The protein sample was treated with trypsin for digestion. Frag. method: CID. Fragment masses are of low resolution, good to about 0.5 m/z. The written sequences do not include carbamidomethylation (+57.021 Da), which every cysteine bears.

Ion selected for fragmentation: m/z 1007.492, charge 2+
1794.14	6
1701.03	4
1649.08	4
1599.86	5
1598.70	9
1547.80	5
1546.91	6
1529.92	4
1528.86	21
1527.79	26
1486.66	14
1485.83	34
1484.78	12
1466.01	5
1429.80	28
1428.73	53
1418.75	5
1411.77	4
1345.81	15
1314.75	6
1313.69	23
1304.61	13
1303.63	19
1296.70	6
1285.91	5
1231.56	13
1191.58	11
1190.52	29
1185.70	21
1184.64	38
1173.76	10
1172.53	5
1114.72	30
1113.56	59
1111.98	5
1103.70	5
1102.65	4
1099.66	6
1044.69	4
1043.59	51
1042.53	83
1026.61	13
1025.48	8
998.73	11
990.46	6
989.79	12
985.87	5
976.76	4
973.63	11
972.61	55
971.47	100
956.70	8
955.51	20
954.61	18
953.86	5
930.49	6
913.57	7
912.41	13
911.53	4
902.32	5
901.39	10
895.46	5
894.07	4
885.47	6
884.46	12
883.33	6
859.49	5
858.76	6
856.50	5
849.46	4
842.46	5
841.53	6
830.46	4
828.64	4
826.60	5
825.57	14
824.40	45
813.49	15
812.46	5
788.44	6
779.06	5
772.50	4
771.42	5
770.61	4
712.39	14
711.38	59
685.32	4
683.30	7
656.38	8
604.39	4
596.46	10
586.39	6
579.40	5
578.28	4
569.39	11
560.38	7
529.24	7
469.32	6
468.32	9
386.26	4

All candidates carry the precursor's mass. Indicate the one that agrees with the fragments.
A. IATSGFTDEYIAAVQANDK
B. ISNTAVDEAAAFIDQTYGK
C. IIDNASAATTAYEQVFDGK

B = ISNTAVDEAAAFIDQTYGK. Matched ions (b and y): 0 for A, 19 for B and 5 for C.

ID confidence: confident, 99%
Annotated peaks:
468.32 y4
596.46 y5
711.38 y6
824.40 y7
971.47 y8
1042.53 y9
1113.56 y10
1184.64 y11
1313.69 y12
1428.73 y13
1527.79 y14
1598.70 y15
586.39 b6
830.46 b8
901.39 b9
1190.52 b12
1303.63 b13
1418.75 b14
1546.91 b15
578.28 y5-H2O
579.40 y5-NH3
1296.70 y12-NH3
1411.77 y13-NH3
569.39 b6-NH3
683.30 b7-H2O
812.46 b8-H2O
813.49 b8-NH3
884.46 b9-NH3
955.51 b10-NH3
1026.61 b11-NH3
1172.53 b12-H2O
954.61 b10-H2O or y8-NH3
998.73 prec-H2O^2
712.39 y6 iso1
825.57 y7 iso1
885.47 b9-NH3 iso1
902.32 b9 iso1
956.70 b10-NH3 iso1
972.61 y8 iso1
1114.72 y10 iso1
1185.70 y11 iso1
1191.58 b12 iso1
1304.61 b13 iso1
1314.75 y12 iso1
1429.80 y13 iso1
1528.86 y14 iso1
1547.80 b15 iso1
1599.86 y15 iso1